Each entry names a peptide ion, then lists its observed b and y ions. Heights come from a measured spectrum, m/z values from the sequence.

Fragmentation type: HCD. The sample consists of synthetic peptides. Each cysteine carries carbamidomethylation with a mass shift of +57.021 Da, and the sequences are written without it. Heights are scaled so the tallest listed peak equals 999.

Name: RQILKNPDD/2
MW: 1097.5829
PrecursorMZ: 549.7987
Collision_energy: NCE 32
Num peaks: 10
249.072 90 y2
346.124 999 y3
377.240 160 b6^2
398.251 60 b3
425.767 100 b7^2
460.167 140 y4
483.280 340 b8^2
511.335 200 b4
639.430 500 b5
753.473 979 b6

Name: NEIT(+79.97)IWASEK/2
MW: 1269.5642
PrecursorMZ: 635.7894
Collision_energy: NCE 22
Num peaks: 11
147.113 380 y1
244.093 889 b2
357.177 579 b3
363.187 180 y3
434.225 320 y4
514.247 230 y8^2
620.304 999 y5
651.275 180 b5
733.388 190 y6
914.402 689 y7
1027.486 879 y8

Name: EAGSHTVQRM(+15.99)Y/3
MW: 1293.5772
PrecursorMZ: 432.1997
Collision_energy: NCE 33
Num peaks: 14
182.081 220 y1
201.087 59 b2
329.117 73 y2
475.729 588 y7^2
483.741 88 b9^2
485.218 426 y3
519.245 250 y8^2
547.756 838 y9^2
557.259 29 b10^2
583.275 206 y10^2
613.276 999 y4
712.345 485 y5
813.392 808 y6
950.451 44 y7

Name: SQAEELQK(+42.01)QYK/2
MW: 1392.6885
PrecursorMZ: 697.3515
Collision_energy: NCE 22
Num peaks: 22
147.113 160 y1
216.098 869 b2
287.135 360 b3
310.176 210 y2
416.178 220 b4
438.235 200 y3
489.766 10 y7^2
545.220 180 b5
554.288 20 y8^2
589.806 210 y9^2
608.340 350 y4
653.836 50 y10^2
658.304 170 b6
736.399 480 y5
786.363 120 b7
849.483 400 y6
956.468 120 b8
978.525 430 y7
1084.527 100 b9
1107.568 430 y8
1178.605 999 y9
1247.590 120 b10

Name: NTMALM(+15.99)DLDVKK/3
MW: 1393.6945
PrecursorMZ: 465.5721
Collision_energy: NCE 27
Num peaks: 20
147.113 330 y1
187.642 30 y3^2
216.098 330 b2
245.155 30 y4^2
275.208 180 y2
301.697 200 y5^2
347.138 40 b3
359.211 60 y6^2
374.276 230 y3
418.175 30 b4
432.728 310 y7^2
524.789 999 y9^2
531.260 30 b5
590.309 789 y10^2
602.387 160 y5
640.833 360 y11^2
717.414 500 y6
864.450 240 y7
977.534 130 y8
1048.571 120 y9

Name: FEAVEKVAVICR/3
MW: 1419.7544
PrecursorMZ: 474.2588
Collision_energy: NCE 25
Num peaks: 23
175.119 30 y1
274.155 10 y4^2
277.118 260 b2
335.150 40 y2
348.155 60 b3
402.219 30 b7^2
423.255 50 y7^2
437.737 10 b8^2
447.224 20 b4
448.234 150 y3
487.776 90 y8^2
537.310 100 y9^2
547.302 140 y4
572.829 999 y10^2
576.266 20 b5
618.339 250 y5
637.350 280 y11^2
704.361 10 b6
717.408 120 y6
803.430 30 b7
845.503 30 y7
874.467 20 b8
974.545 20 y8

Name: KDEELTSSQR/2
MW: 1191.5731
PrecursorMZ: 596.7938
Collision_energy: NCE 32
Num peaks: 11
175.119 182 y1
244.129 151 b2
373.172 45 b3
477.242 348 y4
578.289 620 y5
615.298 45 b5
691.373 348 y6
716.346 30 b6
820.416 318 y7
949.458 590 y8
1064.485 999 y9

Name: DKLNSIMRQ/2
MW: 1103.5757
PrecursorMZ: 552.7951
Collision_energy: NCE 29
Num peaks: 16
147.076 330 y1
244.129 450 b2
303.178 100 y2
357.213 300 b3
434.218 200 y3
471.256 110 b4
479.761 180 b8^2
495.282 340 y8^2
547.302 200 y4
558.288 30 b5
634.334 390 y5
671.372 50 b6
748.377 999 y6
802.413 30 b7
861.461 889 y7
958.514 70 b8

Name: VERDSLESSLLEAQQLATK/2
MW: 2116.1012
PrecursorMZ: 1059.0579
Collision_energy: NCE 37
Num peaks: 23
147.113 400 y1
229.118 80 b2
248.160 579 y2
319.198 420 y3
432.282 300 y4
500.246 200 b4
558.780 170 b10^2
560.340 70 y5
615.322 70 b11^2
679.844 80 b12^2
700.362 90 b6
715.362 70 b13^2
759.436 90 y7
829.405 470 b7
843.421 160 b15^2
916.437 160 b8
1003.469 480 b9
1116.553 999 b10
1229.637 470 b11
1358.680 789 b12
1429.717 400 b13
1557.776 390 b14
1685.834 100 b15

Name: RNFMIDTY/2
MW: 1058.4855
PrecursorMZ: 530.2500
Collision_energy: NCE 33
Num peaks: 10
182.081 589 y1
271.151 30 b2
283.129 240 y2
398.156 10 y3
418.220 170 b3
439.713 10 b7^2
549.260 490 b4
662.344 340 b5
777.371 999 b6
878.419 240 b7

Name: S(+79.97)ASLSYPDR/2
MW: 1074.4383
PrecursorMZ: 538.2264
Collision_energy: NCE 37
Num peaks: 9
175.119 390 y1
239.043 60 b2
290.146 30 y2
326.075 70 b3
387.199 400 y3
550.262 290 y4
637.294 999 y5
750.378 220 y6
837.410 110 y7